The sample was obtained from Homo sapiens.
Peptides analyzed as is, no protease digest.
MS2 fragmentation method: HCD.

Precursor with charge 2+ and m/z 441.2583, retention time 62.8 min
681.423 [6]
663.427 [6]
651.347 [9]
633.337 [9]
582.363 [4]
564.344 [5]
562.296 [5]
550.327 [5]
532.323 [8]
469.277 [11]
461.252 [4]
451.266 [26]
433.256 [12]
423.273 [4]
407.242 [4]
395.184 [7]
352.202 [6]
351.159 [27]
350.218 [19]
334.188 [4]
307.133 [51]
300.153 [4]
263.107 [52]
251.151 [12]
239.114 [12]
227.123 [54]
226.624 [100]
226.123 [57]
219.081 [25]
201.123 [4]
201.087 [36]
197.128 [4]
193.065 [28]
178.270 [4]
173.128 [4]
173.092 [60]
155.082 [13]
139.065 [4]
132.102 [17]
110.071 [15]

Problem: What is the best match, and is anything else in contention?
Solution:
  AEVLHTVL | confident, 99%

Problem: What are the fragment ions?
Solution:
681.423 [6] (y6)
663.427 [6] (y6-H2O)
651.347 [9] (b6)
633.337 [9] (b6-H2O)
582.363 [4] (y5)
564.344 [5] (none)
562.296 [5] (none)
550.327 [5] (none)
532.323 [8] (none)
469.277 [11] (y4)
461.252 [4] (none)
451.266 [26] (y4-H2O)
433.256 [12] (none)
423.273 [4] (none)
407.242 [4] (none)
395.184 [7] (none)
352.202 [6] (none)
351.159 [27] (none)
350.218 [19] (int. VLH)
334.188 [4] (none)
307.133 [51] (none)
300.153 [4] (b3)
263.107 [52] (none)
251.151 [12] (none)
239.114 [12] (none)
227.123 [54] (none)
226.624 [100] (none)
226.123 [57] (none)
219.081 [25] (none)
201.123 [4] (none)
201.087 [36] (b2)
197.128 [4] (none)
193.065 [28] (none)
178.270 [4] (none)
173.128 [4] (none)
173.092 [60] (a2)
155.082 [13] (none)
139.065 [4] (none)
132.102 [17] (y1)
110.071 [15] (imm H)

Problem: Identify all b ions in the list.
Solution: b2, b3 and b6.

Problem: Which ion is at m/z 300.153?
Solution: The peak at m/z 300.153 is b3: the first 3 residues (AEV), charge 1+.

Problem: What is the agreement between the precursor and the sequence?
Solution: By calculation the m/z is 441.2582, which means an error of +0.3 ppm.

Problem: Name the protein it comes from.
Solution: Cytoplasmic tRNA 2-thiolation protein 1 (CTU1, Q7Z7A3), residues 36 to 43.